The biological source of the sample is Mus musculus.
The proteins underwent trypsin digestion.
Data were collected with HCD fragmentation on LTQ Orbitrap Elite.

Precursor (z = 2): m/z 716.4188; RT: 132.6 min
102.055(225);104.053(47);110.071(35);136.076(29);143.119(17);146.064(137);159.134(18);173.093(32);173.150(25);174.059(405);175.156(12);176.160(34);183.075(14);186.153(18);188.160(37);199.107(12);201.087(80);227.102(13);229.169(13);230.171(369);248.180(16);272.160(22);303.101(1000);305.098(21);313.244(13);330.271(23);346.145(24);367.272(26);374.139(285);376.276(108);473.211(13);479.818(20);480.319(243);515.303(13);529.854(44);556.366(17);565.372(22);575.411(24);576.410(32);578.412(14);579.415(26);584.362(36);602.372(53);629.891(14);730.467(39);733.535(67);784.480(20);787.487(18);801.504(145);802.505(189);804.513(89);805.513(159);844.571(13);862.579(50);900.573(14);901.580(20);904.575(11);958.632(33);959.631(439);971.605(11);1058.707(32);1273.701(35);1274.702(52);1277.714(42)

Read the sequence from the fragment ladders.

For precursor m/z 716.4188 and charge 2+: neutral mass 1430.823 Da.

Reading from the C-terminal end, the y series starts at water plus a proton (19.018):
y1 376.276: +357.258 = K(+229.16)
y2 733.535: +357.259 = K(+229.16)
y3 862.579: +129.044 = E
y4 959.631: +97.052 = P
y5 1058.707: +99.076 = V
Intact peptide (MH+) less the final y ion: 373.12 = a gap, not read here

Stepping through the b ions from the N-terminus, beginning from a proton (1.007):
b1 174.059: +173.052 = M with the terminal +42.01
b2 303.101: +129.042 = E
b3 374.139: +71.038 = A
b4 473.211: +99.072 = V

The sequence assigned to this spectrum is (ac)-MEAVPEK(tmt)K(tmt), and its computed mass is 1430.821 Da.

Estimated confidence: almost certain, 99%
Fragment matches:
376.276 y1
733.535 y2
862.579 y3
959.631 y4
480.319 y4++
1058.707 y5
529.854 y5++
565.372 y6++
629.891 y7++
174.059 b1
303.101 b2
374.139 b3
473.211 b4
844.571 y3-H2O
556.366 y6-H2O++
146.064 a1
346.145 a3
173.093 int. EA-CO
183.075 int. EA-H2O
199.107 int. PE-CO
201.087 int. EA
227.102 int. PE
584.362 int. PEK(tmt)
102.055 immonium E
104.053 immonium M
230.171 intact tag